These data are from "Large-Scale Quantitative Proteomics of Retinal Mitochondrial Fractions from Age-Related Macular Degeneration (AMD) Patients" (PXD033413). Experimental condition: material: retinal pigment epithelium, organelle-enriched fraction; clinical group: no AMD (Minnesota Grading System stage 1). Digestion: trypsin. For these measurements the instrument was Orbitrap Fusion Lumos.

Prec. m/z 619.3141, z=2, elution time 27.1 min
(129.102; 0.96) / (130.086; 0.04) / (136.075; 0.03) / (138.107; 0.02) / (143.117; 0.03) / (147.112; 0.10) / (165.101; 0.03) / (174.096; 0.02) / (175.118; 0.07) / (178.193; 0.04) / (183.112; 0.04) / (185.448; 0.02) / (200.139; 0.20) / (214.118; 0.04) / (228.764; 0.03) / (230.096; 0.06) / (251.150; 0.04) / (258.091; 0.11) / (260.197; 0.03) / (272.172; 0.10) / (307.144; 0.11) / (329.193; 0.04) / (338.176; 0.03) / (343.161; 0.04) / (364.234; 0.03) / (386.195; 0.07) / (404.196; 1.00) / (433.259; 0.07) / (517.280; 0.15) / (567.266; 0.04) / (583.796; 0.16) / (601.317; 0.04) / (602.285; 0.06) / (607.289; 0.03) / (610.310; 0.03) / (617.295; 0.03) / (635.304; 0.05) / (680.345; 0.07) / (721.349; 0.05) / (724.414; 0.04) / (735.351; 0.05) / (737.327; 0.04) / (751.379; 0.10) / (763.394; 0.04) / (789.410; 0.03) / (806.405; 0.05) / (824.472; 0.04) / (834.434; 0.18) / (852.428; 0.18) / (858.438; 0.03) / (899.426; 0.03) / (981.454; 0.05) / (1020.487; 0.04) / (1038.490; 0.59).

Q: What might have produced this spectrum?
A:
- AKGETAYLPC(cam)K: 0.99

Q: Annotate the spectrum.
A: y1 at 147.112, y2 at 307.144, y3 at 404.196, y4 at 517.280, y5 at 680.345, y6 at 751.379, y7 at 852.428, y9 at 1038.490, y10²⁺ at 583.796, b2 at 200.139, b7 at 721.349, b8 at 834.434, y1-H2O at 129.102, y1-NH3 at 130.086, y9-H2O at 1020.487, b2-NH3 at 183.112, precursor-H2O²⁺ at 610.310, int. PC(cam)-CO at 230.096, int. PC(cam) at 258.091, immonium Y at 136.075